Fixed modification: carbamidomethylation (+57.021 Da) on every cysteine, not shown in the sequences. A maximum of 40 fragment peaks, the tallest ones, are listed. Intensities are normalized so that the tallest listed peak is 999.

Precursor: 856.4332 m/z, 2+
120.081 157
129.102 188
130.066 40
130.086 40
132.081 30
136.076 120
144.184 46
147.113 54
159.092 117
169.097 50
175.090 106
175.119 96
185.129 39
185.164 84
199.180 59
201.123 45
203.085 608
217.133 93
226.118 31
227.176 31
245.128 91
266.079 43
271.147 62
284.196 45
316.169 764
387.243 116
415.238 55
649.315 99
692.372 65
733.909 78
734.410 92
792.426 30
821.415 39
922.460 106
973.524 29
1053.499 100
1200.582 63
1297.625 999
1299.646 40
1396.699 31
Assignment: MALVPFMTEFQLER 0.99
Formula: C78H122N18O21S2
Calculated mass: 1710.8473 Da
Precursor mass error: +2.6 ppm
Share of listed intensity explained: 74%
Backbone bonds with an ion: 9 of 13
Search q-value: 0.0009
Protein: Eukaryotic translation initiation factor 3 subunit A (v1g190699, A7SK48)
Residues: 462-475
Measured neutral mass: 1710.852 Da
Stretches of unproven order: M1-A2, F10-E13
Fragment matches: 1297.63 is y10; 316.17 is b3; 203.09 is b2; 120.08 is imm. F; 387.24 is a4; 922.46 is y7; 175.09 is a2; 1053.50 is y8; 649.32 is y10^2+; 175.12 is y1; 217.13 is internal-PF-CO; 245.13 is internal-PF; 692.37 is y5; 1200.58 is y9; 415.24 is b4; 284.20 is internal-ALV; 821.42 is y6; 185.13 is internal-AL; 1396.70 is y11

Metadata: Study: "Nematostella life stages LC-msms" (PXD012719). The sample under study is from Nematostella vectensis. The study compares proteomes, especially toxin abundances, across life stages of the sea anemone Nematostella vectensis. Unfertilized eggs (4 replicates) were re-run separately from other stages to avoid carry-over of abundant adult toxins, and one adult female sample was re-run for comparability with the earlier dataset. Enzyme: trypsin. The instrument in this experiment was Q Exactive; ions were fragmented by HCD.